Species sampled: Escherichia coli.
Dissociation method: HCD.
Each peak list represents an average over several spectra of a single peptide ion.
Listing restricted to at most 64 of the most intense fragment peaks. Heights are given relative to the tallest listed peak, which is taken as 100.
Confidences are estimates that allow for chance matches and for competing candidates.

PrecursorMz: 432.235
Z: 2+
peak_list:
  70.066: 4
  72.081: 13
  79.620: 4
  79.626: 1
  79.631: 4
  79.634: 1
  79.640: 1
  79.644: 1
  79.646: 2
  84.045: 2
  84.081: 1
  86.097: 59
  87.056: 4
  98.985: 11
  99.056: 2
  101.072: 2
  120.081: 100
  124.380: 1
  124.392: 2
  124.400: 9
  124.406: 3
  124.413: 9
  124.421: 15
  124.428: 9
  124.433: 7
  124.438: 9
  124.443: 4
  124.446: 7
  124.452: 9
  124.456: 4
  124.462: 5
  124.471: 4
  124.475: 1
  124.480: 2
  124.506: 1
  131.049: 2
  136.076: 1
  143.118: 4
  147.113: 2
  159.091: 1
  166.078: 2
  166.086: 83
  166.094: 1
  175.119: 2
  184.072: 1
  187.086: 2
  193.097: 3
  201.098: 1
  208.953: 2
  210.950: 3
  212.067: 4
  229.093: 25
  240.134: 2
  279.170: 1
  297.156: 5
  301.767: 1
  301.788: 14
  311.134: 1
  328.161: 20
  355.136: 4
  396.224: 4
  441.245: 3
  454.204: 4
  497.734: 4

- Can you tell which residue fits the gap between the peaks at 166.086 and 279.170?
  Measured gap 113.084 versus residue mass 113.084: a match to leucine or isoleucine (L/I).

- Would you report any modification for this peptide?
  No, nothing to report.

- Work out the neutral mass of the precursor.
  The neutral mass is 862.455 Da, from (m/z − 1.00728) × 2.

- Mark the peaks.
  72.08 is immonium V; 86.10 is immonium L/I; 87.06 is a1; 120.08 is immonium F; 166.09 is y1; 201.10 is a2; 212.07 is b2-NH3; 229.09 is b2; 279.17 is y2; 311.13 is b3-NH3; 328.16 is b3; 441.25 is b4

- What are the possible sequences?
  NNVLSGLF
Estimated confidence: 99%

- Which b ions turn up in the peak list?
  b2, b3 and b4.

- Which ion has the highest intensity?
  m/z 120.081 represents immonium F, namely the immonium ion of phenylalanine.